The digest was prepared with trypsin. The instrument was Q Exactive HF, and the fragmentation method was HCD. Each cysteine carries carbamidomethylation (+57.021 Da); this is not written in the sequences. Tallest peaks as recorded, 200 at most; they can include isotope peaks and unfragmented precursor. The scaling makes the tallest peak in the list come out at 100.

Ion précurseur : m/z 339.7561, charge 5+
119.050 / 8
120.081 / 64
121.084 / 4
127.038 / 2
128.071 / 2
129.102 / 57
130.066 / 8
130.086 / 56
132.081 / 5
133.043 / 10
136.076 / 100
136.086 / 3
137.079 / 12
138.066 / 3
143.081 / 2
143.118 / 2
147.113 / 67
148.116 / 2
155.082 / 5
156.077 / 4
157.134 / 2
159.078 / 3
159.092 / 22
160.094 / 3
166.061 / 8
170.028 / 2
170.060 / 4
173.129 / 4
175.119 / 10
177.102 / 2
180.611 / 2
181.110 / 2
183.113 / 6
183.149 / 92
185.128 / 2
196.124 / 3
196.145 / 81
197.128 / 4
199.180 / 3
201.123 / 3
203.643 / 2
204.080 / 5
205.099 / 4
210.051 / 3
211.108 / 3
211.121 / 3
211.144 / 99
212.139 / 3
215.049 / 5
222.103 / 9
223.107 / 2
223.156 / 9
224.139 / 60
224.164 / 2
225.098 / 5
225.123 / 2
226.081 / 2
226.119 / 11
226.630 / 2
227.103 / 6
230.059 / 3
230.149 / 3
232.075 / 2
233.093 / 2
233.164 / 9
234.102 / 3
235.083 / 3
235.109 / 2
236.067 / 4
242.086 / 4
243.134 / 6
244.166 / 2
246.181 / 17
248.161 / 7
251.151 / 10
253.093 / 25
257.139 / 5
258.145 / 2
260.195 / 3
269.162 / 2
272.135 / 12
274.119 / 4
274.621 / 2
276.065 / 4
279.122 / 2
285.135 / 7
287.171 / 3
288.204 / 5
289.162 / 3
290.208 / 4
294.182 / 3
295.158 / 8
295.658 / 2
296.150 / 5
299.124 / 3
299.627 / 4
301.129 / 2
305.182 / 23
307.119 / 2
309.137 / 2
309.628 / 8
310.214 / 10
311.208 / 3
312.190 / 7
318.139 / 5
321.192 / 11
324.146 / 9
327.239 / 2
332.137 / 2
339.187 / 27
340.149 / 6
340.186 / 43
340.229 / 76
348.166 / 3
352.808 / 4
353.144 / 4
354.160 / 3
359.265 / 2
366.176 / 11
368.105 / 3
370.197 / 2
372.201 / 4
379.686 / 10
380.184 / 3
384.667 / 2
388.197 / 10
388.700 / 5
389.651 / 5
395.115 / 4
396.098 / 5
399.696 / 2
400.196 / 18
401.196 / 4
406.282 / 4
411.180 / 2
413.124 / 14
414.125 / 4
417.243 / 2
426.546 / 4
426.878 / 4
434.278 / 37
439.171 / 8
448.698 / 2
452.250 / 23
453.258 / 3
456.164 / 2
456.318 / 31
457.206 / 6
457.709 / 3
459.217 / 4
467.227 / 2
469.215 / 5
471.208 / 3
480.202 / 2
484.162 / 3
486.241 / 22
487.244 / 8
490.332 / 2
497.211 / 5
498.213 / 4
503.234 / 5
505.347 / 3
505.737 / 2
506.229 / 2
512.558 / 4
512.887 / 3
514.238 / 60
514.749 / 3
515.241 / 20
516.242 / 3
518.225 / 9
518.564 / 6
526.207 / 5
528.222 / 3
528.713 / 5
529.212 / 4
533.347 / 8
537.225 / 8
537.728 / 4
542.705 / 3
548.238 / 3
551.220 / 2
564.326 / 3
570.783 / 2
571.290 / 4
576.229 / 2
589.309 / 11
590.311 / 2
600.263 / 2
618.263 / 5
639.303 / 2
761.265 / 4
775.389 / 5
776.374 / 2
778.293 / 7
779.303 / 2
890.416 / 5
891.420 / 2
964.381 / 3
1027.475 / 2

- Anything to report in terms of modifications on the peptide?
  No, none.

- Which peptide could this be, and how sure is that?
  AACDHIHDWHFGTK (confident, 99%)

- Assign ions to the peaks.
  y1 +K at 147.113, y2 +T at 248.161, y3 +G at 305.182, y4 +F at 452.250, y4(2+) at 226.630, y5 +H at 589.309, y5(2+) at 295.158, y6 +W at 775.389, y6(2+) at 388.197, y7 +D at 890.416, y8 +H at 1027.475, y8(2+) at 514.238, y9(2+) +I at 570.783, y10(3+) +H at 426.546, y12(3+) +CD at 518.225, b2 +AA at 143.081, y1-H2O at 129.102, y1-NH3 at 130.086, y2-H2O at 230.149, y3-H2O at 287.171, y6-NH3(2+) at 379.686, DHI internal at 366.176, CDH internal at 413.124, HDW internal at 439.171, ACDH internal at 484.162, DHIH internal at 503.234, CDHI internal at 526.207, HDWH internal at 576.229, F immonium at 120.081, C(cam) immonium at 133.043, W immonium at 159.092, F immonium 13C at 121.084, y1 13C at 148.116, W immonium 13C at 160.094, y5(2+) 13C at 295.658, y6-NH3(2+) 13C at 380.184, y6(2+) 13C at 388.700, CDH internal 13C at 414.125, y10(3+) 13C at 426.878, y12(3+) 13C at 518.564, y5 13C at 590.311, y7 13C at 891.420

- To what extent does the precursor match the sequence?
  The calculated value is m/z 339.7557, and the resulting error is +1.3 ppm.

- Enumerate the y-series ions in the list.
  y1, y2, y3, y4, y5, y6, y7, y8, y9, y10 and y12.

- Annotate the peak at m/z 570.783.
  m/z 570.783, ion y9(2+), the last 9 residues (IHDWHFGTK), charge 2+.